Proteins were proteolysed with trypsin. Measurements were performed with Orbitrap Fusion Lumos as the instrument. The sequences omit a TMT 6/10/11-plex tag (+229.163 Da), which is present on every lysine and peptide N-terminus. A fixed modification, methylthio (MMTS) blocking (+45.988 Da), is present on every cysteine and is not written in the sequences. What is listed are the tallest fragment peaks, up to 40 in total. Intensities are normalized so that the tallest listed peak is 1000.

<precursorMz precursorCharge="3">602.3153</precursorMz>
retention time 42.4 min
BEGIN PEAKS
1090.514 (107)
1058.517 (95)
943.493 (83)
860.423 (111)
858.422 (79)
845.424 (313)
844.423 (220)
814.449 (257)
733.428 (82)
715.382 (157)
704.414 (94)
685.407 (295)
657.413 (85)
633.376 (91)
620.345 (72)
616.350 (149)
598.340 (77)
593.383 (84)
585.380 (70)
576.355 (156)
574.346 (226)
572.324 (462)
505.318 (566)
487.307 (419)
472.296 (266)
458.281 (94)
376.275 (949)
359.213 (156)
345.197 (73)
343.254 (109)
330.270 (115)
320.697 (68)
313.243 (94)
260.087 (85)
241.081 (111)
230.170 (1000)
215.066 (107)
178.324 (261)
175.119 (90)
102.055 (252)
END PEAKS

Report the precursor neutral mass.
Subtract 1.00728 from the m/z and multiply the result by 3: 1803.924 Da.

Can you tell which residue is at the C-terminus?
Lysine, written K.

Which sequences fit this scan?
DLNLEEDNQEK (0.99)

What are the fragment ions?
[(376.275, "y1 +K"), (505.318, "y2 +E"), (633.376, "y3 +Q"), (345.197, "b1 +D"), (458.281, "b2 +L"), (572.324, "b3 +N"), (685.407, "b4 +L"), (814.449, "b5 +E"), (943.493, "b6 +E"), (1058.517, "b7 +D"), (487.307, "y2-H2O"), (616.350, "y3-NH3"), (845.424, "y5-NH3"), (657.413, "a4"), (102.055, "imm E"), (230.170, "cleaved tag")]